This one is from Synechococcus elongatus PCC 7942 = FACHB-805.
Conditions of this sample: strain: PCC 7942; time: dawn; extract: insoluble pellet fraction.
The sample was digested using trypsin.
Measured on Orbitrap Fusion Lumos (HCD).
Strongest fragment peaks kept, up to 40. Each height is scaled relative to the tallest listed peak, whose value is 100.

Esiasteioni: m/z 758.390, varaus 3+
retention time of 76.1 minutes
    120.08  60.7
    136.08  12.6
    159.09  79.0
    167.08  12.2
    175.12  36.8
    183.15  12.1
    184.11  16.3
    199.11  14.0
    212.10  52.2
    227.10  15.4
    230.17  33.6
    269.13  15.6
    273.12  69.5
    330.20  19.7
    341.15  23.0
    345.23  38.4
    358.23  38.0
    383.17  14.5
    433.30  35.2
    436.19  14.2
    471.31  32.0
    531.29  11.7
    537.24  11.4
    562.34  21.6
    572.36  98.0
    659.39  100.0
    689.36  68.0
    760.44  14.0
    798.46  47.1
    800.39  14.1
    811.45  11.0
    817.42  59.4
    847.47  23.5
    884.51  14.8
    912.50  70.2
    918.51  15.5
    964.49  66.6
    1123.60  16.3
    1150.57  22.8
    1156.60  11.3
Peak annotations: 175.12 -> y1, 345.23 -> y3, 531.29 -> y5, 689.36 -> y7, 817.42 -> y8, 964.49 -> y9, 1150.57 -> y10, 358.23 -> b1, 471.31 -> b2, 572.36 -> b3, 798.46 -> b5, 912.50 -> b6, 1123.60 -> b8, 800.39 -> y8-NH3, 884.51 -> a6, 184.11 -> int. NP-CO, 199.11 -> int. TP, 212.10 -> int. NP, 227.10 -> int. PE, 341.15 -> int. PEN, 120.08 -> F immonium, 159.09 -> W immonium, 230.17 -> intact tag
First choice: (+229.16)-QITPENPNWFQGTADAVR, 99%
Modifications: a TMT 6/10/11-plex tag on the N-terminus; Formula: C98[13C]4H154N27[15N]O31; Calculated monoisotopic mass: 2272.1439 Da; Matched intensity: 69%; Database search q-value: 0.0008; Neutral mass: 2272.148 Da; Cleavage: one end was not made by the enzyme; Order taken from the database: P4-E5, P7-N8, G12-T13, A14-D15, A16-V17